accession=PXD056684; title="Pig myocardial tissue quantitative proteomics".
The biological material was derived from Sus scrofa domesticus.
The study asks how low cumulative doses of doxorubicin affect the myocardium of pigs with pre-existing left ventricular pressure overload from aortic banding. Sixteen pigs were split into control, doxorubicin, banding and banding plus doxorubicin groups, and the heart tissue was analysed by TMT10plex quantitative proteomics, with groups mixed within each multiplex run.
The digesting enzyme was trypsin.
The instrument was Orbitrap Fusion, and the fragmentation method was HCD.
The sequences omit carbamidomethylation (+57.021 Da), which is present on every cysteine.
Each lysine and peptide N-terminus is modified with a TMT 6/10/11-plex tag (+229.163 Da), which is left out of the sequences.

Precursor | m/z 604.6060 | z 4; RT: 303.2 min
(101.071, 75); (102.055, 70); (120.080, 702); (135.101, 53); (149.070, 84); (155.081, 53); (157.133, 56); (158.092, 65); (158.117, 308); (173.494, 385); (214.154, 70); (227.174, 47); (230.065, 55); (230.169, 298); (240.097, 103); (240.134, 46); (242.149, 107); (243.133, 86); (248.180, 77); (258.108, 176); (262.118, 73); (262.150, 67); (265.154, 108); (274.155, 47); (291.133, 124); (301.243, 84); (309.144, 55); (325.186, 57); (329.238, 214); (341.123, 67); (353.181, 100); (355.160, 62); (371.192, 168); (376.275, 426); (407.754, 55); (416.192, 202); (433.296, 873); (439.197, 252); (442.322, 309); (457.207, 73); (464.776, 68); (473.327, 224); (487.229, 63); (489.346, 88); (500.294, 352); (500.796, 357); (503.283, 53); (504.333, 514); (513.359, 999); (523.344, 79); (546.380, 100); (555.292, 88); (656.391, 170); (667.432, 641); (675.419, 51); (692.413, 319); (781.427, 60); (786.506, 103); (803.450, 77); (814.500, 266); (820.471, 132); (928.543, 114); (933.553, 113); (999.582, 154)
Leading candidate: VIAPGFNALEQILQSTAGK, probability 99%
Modifications: only the fixed ones
Formula: C104[13C]8H185N25[15N]2O31
Theoretical neutral mass: 2414.3939 Da
Explained intensity: 67%
Cleavages seen: 13 of 18
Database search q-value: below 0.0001
Identified fragments:
(101.071, 75) <immonium Q>; (102.055, 70) <immonium E>; (120.080, 702) <immonium F>; (135.101, 53) <none>; (149.070, 84) <none>; (155.081, 53) <internal PG>; (157.133, 56) <none>; (158.092, 65) <none>; (158.117, 308) <none>; (173.494, 385) <none>; (214.154, 70) <internal QI-28>; (227.174, 47) <internal IL>; (230.065, 55) <none>; (230.169, 298) <whole tag>; (240.097, 103) <internal EQ-18>; (240.134, 46) <none>; (242.149, 107) <internal QI>; (243.133, 86) <internal LE>; (248.180, 77) <none>; (258.108, 176) <internal EQ>; (262.118, 73) <internal FN>; (262.150, 67) <none>; (265.154, 108) <none>; (274.155, 47) <none>; (291.133, 124) <none>; (301.243, 84) <a1>; (309.144, 55) <none>; (325.186, 57) <none>; (329.238, 214) <b1>; (341.123, 67) <none>; (353.181, 100) <internal LEQ-18>; (355.160, 62) <none>; (371.192, 168) <internal LEQ>; (376.275, 426) <y1>; (407.754, 55) <none>; (416.192, 202) <internal PGFN>; (433.296, 873) <y2>; (439.197, 252) <none>; (442.322, 309) <b2>; (457.207, 73) <none>; (464.776, 68) <none>; (473.327, 224) <none>; (487.229, 63) <internal PGFNA>; (489.346, 88) <none>; (500.294, 352) <none>; (500.796, 357) <none>; (503.283, 53) <none>; (504.333, 514) <y3>; (513.359, 999) <b3>; (523.344, 79) <none>; (546.380, 100) <none>; (555.292, 88) <none>; (656.391, 170) <none>; (667.432, 641) <b5>; (675.419, 51) <none>; (692.413, 319) <y5>; (781.427, 60) <none>; (786.506, 103) <a6>; (803.450, 77) <y6-17>; (814.500, 266) <b6>; (820.471, 132) <y6>; (928.543, 114) <b7>; (933.553, 113) <y7>; (999.582, 154) <b8>